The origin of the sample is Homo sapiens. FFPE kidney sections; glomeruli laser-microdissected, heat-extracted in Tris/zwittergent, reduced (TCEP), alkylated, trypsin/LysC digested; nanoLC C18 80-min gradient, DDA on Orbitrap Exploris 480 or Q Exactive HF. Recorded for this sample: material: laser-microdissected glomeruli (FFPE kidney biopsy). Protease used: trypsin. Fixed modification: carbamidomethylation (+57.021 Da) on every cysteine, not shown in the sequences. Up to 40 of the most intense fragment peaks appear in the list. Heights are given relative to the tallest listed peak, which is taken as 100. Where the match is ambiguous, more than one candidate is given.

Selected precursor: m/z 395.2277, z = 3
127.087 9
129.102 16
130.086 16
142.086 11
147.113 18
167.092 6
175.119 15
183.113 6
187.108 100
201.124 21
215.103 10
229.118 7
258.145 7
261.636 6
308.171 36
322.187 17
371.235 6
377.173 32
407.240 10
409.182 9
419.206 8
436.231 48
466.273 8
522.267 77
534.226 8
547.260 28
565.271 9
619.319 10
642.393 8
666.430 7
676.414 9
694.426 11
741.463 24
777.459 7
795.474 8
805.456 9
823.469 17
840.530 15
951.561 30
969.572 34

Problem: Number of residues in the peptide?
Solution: Peptide length = 10 residues.

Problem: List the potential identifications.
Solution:
1. DVEVVRPLEK	99%

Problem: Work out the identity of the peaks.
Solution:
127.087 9 unknown
129.102 16 y1-H2O
130.086 16 y1-NH3
142.086 11 unknown
147.113 18 y1
167.092 6 unknown
175.119 15 unknown
183.113 6 unknown
187.108 100 a2
201.124 21 unknown
215.103 10 b2
229.118 7 unknown
258.145 7 y2-H2O
261.636 6 unknown
308.171 36 unknown
322.187 17 unknown
371.235 6 y6 2+
377.173 32 unknown
407.240 10 unknown
409.182 9 unknown
419.206 8 unknown
436.231 48 unknown
466.273 8 unknown
522.267 77 unknown
534.226 8 unknown
547.260 28 unknown
565.271 9 unknown
619.319 10 unknown
642.393 8 y5
666.430 7 unknown
676.414 9 unknown
694.426 11 unknown
741.463 24 y6
777.459 7 unknown
795.474 8 unknown
805.456 9 unknown
823.469 17 unknown
840.530 15 y7
951.561 30 y8-H2O
969.572 34 y8

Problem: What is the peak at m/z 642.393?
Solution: m/z 642.393 is due to y5, that is, the last 5 residues (RPLEK), charge 1+.

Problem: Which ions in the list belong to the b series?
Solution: b2.

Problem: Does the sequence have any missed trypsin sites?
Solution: None.

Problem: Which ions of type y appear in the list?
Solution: y1, y5, y6, y7 and y8.